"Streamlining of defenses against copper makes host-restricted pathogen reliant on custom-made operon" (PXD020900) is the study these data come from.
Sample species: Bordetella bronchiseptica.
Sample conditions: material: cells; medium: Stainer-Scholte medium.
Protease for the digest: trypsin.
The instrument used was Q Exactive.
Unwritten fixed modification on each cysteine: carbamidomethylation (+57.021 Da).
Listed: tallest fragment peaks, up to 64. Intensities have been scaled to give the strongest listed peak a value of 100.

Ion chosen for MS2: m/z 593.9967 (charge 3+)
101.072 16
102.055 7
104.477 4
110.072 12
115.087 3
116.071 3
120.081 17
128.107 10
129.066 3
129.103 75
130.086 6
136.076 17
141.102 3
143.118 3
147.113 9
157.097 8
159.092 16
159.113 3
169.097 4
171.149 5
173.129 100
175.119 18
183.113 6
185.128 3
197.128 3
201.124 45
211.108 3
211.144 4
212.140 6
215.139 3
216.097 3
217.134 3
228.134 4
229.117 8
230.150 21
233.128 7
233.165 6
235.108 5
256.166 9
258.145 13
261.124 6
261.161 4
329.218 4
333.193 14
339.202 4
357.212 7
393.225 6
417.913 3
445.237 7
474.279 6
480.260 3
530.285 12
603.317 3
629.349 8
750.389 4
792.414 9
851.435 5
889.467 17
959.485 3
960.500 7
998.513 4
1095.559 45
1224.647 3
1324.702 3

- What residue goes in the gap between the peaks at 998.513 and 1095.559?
  The gap is 97.046, which matches proline (P), residue mass 97.053.

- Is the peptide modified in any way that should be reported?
  The answer is no.

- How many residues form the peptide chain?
  16 amino acid residues.

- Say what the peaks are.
  175.119: y1 | 474.279: y4 | 603.317: y5 | 750.389: y6 | 851.435: y7 | 998.513: y8 | 1095.559: y9 | 1324.702: y11 | 201.124: b2 | 258.145: b3 | 357.212: b4 | 183.113: b2-H2O | 339.202: b4-H2O | 173.129: a2 | 230.150: a3 | 329.218: a4 | 129.103: VG-CO internal | 157.097: VG internal | 256.166: VGV internal | 102.055: immonium E | 120.081: immonium F

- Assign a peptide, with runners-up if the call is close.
  TVGVVTKPFTFEGNKR
Conf.: 99%